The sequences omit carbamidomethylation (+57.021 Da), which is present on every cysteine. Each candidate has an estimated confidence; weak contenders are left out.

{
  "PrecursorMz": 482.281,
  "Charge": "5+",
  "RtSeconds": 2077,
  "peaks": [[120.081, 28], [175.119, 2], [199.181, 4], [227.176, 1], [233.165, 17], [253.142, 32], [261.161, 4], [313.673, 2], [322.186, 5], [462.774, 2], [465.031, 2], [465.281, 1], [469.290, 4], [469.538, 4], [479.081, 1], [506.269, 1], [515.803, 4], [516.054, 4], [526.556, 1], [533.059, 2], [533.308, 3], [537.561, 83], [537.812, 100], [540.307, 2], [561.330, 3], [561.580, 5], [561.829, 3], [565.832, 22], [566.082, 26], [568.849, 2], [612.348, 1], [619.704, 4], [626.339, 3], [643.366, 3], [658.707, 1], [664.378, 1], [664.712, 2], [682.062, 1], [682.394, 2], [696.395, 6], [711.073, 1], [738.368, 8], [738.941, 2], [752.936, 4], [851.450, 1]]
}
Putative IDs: {"FLSGEPLRTNRVLPAIPSQRR": "90%"}
Modifications: none; Chemical formula: C106H179N35O29; Matched intensity: 16%; Bond coverage: 5 of 20; Taxon: Homo sapiens; Observed mass: 2406.369 Da
Explained peaks: 120.081 is immonium F, 175.119 is y1, 233.165 is a2, 261.161 is b2, 313.673 is y5-17(2+), 322.186 is y5(2+), 462.774 is y8(2+), 568.849 is y10(2+), 626.339 is y5-17, 643.366 is y5

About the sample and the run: The sample was prepared from Homo sapiens. enzyme=trypsin. Peptides were fragmented with HCD.